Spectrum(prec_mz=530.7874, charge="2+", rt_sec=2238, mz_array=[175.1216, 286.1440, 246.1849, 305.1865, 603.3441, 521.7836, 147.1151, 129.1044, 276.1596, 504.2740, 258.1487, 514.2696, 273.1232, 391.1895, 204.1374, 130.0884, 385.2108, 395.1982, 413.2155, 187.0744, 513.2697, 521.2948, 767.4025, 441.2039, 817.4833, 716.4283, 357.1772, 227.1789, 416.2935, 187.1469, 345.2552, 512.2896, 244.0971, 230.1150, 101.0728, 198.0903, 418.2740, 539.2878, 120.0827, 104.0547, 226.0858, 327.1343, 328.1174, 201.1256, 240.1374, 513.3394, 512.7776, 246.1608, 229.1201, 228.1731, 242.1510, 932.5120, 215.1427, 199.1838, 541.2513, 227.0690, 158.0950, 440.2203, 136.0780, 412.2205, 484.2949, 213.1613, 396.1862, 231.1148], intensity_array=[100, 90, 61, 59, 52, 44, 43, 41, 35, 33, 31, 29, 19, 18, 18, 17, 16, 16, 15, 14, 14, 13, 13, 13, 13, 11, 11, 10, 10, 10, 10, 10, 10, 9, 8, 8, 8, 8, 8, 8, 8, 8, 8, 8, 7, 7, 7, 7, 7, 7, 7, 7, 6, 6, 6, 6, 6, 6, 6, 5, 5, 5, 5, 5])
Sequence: QDTIVLDEK [high]
Mass error: +14.5 ppm; Matched intensity: 39%; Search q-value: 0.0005; Residues whose order the peaks leave open: none
Fragment annotation:
101.0728,a1+
129.1044,y1-H2O+
130.0884,y1-NH3+
147.1151,y1+
226.0858,b2-H2O+
227.0690,b2-NH3+
244.0971,b2+
258.1487,y2-H2O+
276.1596,y2+
327.1343,b3-H2O+
328.1174,b3-NH3+
391.1895,y3+
440.2203,b4-H2O+
441.2039,b4-NH3+
504.2740,y4+
521.7836,p-H2O++
539.2878,b5-H2O+
603.3441,y5+
716.4283,y6+
767.4025,b7-H2O+
817.4833,y7+
932.5120,y8+

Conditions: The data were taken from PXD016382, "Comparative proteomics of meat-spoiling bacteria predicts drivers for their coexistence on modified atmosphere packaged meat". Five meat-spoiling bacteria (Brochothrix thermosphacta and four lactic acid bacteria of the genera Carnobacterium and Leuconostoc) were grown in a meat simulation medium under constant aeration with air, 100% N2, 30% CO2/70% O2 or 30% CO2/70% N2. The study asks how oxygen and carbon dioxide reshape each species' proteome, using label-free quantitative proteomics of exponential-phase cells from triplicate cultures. The sample: material: bacterial cells; medium: meat simulation medium; time: exponential growth phase. Digested with trypsin. MS/MS on Q Exactive HF-X, fragmentation by HCD.